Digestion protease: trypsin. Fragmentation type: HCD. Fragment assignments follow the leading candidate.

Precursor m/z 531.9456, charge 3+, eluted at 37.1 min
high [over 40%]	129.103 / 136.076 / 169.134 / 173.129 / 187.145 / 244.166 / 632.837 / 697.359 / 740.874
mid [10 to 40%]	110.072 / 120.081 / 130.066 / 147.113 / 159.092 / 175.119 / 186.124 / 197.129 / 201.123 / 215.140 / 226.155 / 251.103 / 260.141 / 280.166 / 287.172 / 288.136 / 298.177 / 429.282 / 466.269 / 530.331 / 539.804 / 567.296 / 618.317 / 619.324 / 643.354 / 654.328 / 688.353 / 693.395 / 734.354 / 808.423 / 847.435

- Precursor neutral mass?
  The expression (m/z − 1.00728) × 3 evaluates to 1592.815 Da.

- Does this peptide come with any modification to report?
  No, nothing to report.

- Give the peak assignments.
  175.12 (y1 +R), 466.27 (y8++), 539.80 (y9++ +F), 632.84 (y11++ +GE), 697.36 (y12++ +E), 740.87 (y13++ +S), 201.12 (b2 +LS), 643.35 (y5-NH3), 688.35 (y12-H2O++), 173.13 (a2), 120.08 (imm F)

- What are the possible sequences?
  LSEGEFSALSEIRR
How sure: 0.99

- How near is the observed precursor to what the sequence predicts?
  Calculated m/z 531.9459 implies an error of -0.5 ppm.

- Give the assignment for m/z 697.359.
  The peak at m/z 697.359 is assigned to y12++, which represents the last 12 residues (EGEFSALSEIRR), charge 2+.

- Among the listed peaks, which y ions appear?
  y1, y8, y9, y11, y12 and y13.